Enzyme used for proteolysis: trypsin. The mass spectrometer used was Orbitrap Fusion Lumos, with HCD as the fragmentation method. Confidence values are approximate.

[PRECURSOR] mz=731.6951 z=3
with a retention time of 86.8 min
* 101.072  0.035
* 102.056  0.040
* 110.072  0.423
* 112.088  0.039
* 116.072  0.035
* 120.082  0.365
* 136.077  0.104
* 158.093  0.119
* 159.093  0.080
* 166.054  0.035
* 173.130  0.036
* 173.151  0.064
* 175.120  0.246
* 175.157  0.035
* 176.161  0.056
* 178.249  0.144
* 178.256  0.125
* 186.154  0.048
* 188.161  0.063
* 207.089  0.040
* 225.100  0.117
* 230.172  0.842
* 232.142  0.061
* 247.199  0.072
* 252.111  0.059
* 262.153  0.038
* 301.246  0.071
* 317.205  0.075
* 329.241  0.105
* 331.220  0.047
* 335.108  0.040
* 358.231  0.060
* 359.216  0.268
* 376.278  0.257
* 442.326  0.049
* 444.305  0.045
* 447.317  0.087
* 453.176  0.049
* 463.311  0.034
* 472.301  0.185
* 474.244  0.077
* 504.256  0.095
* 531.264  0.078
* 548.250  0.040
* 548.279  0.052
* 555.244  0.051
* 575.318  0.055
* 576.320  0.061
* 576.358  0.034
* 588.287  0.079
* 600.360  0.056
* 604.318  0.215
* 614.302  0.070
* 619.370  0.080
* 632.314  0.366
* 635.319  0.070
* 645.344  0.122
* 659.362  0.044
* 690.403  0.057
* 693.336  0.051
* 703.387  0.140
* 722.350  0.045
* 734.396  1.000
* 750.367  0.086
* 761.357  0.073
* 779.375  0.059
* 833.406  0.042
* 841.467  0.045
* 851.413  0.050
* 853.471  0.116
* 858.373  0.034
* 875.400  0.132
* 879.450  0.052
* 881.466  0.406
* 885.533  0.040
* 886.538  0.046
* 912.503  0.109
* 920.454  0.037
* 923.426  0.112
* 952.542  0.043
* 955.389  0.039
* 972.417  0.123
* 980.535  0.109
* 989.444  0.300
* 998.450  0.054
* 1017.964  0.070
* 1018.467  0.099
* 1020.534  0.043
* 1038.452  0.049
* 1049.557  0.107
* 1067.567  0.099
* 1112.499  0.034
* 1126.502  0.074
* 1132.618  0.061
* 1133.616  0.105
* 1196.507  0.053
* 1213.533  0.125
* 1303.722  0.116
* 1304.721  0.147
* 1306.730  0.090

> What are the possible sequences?
- (tmt)-EIFDFVSHNNQENQSR (0.95)

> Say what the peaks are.
101.072: imm. Q, 102.056: imm. E, 110.072: imm. H, 112.088: imm. R-NH3, 120.082: imm. F, 158.093: y1-NH3, 175.120: y1, 207.089: int(SH-H2O), 225.100: int(SH), 230.172: intact tag, 252.111: int(HN), 262.153: y2, 331.220: a1, 359.216: b1, 444.305: a2, 472.301: b2, 504.256: y4, 555.244: y9-NH3++, 619.370: b3, 734.396: b4, 761.357: y6, 853.471: a5, 858.373: y7-NH3, 875.400: y7, 881.466: b5, 952.542: a6, 972.417: y8-NH3, 980.535: b6, 989.444: y8, 1049.557: b7-H2O, 1067.567: b7, 1126.502: y9, 1196.507: y10-NH3, 1213.533: y10

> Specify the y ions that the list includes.
y1, y2, y4, y6, y7, y8, y9 and y10.

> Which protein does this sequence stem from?
Methyltransferase type 12 (Dhaf_4464, B8FVR5), residues 373 to 388.

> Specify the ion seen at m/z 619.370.
The peak at m/z 619.370 comes from b3, that is, the first 3 residues (EIF), charge 1+.

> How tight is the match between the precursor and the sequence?
By calculation the m/z is 731.6889, which means an error of +8.4 ppm.